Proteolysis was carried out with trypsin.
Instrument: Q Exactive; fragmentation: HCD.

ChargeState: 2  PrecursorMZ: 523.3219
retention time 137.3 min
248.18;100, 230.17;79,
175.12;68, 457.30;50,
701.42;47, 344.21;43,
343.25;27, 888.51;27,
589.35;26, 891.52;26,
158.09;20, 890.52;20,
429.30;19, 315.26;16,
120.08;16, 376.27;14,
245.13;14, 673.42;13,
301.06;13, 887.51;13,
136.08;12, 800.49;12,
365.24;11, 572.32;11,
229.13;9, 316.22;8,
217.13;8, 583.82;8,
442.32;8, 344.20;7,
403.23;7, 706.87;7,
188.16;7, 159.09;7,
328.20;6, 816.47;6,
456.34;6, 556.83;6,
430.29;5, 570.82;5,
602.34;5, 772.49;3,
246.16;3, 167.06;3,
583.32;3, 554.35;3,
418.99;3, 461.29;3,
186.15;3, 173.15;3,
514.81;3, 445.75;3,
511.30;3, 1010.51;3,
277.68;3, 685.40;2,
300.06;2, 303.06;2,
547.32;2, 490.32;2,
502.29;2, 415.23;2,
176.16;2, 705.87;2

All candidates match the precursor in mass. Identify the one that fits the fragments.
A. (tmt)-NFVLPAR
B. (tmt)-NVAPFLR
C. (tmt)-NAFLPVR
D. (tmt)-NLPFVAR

It is D, (tmt)-NLPFVAR.

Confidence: near certain
Annotated peaks:
- 120.08: imm F
- 158.09: y1-NH3
- 175.12: y1
- 229.13: y2-NH3
- 230.17: tag ion
- 246.16: y2
- 316.22: a1
- 328.20: y3-NH3
- 344.20: PFV internal
- 344.21: b1
- 415.23: PFVA internal
- 429.30: a2
- 457.30: b2
- 514.81: precursor-NH3^2+
- 554.35: b3
- 572.32: y5-NH3
- 589.35: y5
- 673.42: a4
- 685.40: y6-NH3
- 701.42: b4
- 772.49: a5
- 800.49: b5